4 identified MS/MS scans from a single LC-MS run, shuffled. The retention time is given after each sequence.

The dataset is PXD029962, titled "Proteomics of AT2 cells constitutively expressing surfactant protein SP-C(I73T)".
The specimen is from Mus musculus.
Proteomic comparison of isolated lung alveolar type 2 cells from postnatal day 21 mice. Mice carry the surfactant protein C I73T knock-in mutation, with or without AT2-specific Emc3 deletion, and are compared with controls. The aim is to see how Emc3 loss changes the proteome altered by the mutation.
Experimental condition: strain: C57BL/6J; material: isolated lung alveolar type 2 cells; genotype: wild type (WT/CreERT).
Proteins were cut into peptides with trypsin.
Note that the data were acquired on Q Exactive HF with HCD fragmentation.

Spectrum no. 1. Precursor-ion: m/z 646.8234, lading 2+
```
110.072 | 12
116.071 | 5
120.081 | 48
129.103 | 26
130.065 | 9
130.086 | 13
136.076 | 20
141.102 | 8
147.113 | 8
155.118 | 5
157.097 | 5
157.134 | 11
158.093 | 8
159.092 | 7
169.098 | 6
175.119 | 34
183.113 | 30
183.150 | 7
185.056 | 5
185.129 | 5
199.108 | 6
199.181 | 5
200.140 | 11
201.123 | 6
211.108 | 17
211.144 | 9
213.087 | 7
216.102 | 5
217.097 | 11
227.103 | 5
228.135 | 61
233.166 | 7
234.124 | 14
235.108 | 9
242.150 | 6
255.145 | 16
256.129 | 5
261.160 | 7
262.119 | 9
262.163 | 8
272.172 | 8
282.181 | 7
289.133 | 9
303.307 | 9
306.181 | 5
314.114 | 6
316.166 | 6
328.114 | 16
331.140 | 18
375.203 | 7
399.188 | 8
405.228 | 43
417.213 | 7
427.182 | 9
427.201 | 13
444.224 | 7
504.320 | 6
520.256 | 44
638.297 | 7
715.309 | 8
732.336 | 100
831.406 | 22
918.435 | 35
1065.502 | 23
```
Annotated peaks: 732.336 y6; 228.135 b2; 120.081 F immonium; 520.256 y4; 405.228 y3; 918.435 y8; 175.119 y1; 1065.502 y9; 831.406 y7; 211.108 b2-NH3; 328.114 internal-PDD; 234.124 internal-NF-CO; 217.097 internal-FS-H2O; 200.140 a2; 235.108 internal-FS; 427.182 internal-VPDD; 262.119 internal-NF; 289.133 y2-NH3; 158.093 y1-NH3; 399.188 internal-SVPD; 715.309 y6-NH3; 375.203 b3; 444.224 b4-H2O; 213.087 internal-PD
What it could be: {"LNFSVPDDVMR": 0.99}
RT: 101.8 min

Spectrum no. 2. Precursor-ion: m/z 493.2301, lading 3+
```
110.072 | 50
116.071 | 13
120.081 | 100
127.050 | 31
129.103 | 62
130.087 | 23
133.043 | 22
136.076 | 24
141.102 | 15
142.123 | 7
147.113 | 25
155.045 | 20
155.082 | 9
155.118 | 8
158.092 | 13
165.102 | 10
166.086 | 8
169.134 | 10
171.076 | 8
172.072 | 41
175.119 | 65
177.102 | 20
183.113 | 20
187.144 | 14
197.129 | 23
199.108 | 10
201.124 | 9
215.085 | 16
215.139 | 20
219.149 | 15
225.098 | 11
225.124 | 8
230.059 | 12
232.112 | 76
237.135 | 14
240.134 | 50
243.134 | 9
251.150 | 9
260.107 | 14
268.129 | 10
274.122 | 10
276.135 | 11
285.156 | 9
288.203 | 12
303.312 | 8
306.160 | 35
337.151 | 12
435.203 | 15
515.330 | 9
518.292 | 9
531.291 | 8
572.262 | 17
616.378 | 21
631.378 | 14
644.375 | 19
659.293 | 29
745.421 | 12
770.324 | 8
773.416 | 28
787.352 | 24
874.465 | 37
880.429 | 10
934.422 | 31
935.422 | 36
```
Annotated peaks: 120.081 F immonium; 175.119 y1; 110.072 H immonium; 172.072 b2; 935.422 y7 isotope; 306.160 y2; 934.422 y7; 659.293 y5; 787.352 y6; 133.043 C(cam) immonium; 155.045 b2-NH3; 572.262 y4; 435.203 y3; 158.092 y1-NH3; 268.129 b3-NH3; 285.156 b3; 770.324 y6-NH3
What it could be: {"GNIC[+57.0215]VFQSHEMR": 0.99}
RT: 53.1 min

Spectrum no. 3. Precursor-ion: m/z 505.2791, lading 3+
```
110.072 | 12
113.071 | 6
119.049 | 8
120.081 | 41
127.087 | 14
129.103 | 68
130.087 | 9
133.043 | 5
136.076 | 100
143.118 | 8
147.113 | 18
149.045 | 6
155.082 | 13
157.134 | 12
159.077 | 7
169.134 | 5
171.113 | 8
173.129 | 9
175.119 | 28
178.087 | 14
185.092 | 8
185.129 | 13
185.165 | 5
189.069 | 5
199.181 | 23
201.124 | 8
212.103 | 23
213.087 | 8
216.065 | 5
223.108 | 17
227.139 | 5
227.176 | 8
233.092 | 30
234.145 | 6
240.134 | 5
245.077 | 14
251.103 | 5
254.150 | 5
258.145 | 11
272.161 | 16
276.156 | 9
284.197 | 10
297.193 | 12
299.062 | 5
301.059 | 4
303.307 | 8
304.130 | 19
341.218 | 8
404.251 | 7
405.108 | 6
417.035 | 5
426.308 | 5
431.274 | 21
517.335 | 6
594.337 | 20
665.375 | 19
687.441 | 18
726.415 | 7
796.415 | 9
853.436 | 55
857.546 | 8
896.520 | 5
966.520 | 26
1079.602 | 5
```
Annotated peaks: 136.076 Y immonium; 853.436 y8; 233.092 b2-H2O; 175.119 y1; 966.520 y9; 431.274 y4; 594.337 y5; 665.375 y6; 304.130 b3-H2O; 223.108 a2; 272.161 internal-SAL; 284.197 internal-IIG; 796.415 y7; 1079.602 y10; 254.150 internal-SAL-H2O; 251.103 b2
What it could be: {"YSALIIGMAYGAKR": 0.99}
RT: 95.3 min

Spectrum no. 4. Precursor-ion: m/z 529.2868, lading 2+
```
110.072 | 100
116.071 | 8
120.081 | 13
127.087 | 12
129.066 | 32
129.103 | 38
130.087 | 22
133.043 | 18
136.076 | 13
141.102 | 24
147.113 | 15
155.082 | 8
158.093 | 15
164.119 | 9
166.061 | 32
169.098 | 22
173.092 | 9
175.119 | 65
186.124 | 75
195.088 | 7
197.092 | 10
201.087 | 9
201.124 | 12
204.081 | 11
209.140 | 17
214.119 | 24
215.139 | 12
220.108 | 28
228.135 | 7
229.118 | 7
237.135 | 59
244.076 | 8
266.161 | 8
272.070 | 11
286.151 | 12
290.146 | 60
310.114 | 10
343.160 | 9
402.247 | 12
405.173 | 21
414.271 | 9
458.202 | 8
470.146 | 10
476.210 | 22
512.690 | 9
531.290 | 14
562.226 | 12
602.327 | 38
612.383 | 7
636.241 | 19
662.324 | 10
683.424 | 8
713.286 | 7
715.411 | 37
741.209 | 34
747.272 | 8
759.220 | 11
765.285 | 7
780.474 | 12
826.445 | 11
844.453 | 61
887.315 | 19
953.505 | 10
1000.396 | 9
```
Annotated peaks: 186.124 a2; 175.119 y1; 844.453 y7; 602.327 y5; 715.411 y6; 214.119 b2; 158.093 y1-NH3; 531.290 y4; 402.247 y3; 286.151 y2-NH3; 826.445 y7-H2O; 197.092 b2-NH3; 343.160 b3
What it could be: {"NVELAEVQR": 0.99}
RT: 39.0 min